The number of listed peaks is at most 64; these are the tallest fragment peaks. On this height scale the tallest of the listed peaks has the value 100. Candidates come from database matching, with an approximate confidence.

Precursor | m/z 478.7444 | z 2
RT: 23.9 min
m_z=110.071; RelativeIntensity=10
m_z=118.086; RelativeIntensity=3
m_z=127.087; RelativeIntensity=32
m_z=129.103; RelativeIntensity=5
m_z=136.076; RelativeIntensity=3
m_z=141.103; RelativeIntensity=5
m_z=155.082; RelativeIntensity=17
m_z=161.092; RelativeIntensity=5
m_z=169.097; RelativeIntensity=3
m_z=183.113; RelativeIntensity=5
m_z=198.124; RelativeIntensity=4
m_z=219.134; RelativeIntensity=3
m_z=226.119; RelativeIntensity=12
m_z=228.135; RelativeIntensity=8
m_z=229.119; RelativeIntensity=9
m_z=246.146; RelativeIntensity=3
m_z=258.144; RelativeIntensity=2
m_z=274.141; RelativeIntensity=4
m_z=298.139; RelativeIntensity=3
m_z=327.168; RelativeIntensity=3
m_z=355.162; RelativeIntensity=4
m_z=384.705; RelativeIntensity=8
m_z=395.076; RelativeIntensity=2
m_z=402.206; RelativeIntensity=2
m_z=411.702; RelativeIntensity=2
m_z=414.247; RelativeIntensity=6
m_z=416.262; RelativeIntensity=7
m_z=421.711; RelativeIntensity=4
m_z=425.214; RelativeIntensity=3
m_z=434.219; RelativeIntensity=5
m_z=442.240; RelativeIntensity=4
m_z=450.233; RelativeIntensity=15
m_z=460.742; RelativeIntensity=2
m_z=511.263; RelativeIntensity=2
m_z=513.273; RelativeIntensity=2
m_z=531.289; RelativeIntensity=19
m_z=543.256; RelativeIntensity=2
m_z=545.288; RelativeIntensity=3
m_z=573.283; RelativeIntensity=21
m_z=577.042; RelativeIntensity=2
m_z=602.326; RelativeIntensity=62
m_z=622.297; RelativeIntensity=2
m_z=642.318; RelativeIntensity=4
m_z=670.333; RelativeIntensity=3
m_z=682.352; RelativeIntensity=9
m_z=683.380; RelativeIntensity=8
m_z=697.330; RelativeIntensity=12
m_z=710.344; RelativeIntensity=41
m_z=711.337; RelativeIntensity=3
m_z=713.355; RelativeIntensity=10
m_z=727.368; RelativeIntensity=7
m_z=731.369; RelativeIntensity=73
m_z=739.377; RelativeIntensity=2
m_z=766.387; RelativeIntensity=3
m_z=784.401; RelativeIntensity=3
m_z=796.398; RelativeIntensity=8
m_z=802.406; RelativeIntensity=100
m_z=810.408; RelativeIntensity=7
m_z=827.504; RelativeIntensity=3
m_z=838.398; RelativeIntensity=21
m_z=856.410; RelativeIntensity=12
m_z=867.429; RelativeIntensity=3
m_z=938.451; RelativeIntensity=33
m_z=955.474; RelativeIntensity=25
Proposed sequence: GPAEADRVAA
Est. probability: 99%
Molecular formula: C39H65N13O15 | Intensity explained: 59% | Cleavages seen: 9 of 9 | Protein: Proprotein convertase subtilisin/kexin type 6 (PCSK6, P29122) | Position in protein: 81-90
Annotated peaks: 802.406 is y8; 731.369 is y7; 602.326 is y6; 127.087 is a2; 531.289 is y5; 155.082 is b2; 450.233 is y9^2; 697.330 is b7; 226.119 is b3; 713.355 is y7-18; 796.398 is b8; 416.262 is y4; 141.103 is internal-PA-28; 161.092 is y2; 434.219 is b9^2; 355.162 is b4; 442.240 is internal-ADRV; 198.124 is a3; 327.168 is a4; 169.097 is internal-PA; 784.401 is y8-18; 298.139 is internal-PAE; 425.214 is b9-18^2; 867.429 is b9; 513.273 is y5-18

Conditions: The biological source of the sample is Homo sapiens. Conditions of this sample: material: primary tumor tissue (large intestine); clinical group: mucinous adenocarcinoma; extract: HLA class I peptides (W6/32 immunoprecipitation). Prep note: protease digestion skipped. What were the spectra measured on? Orbitrap Ascend.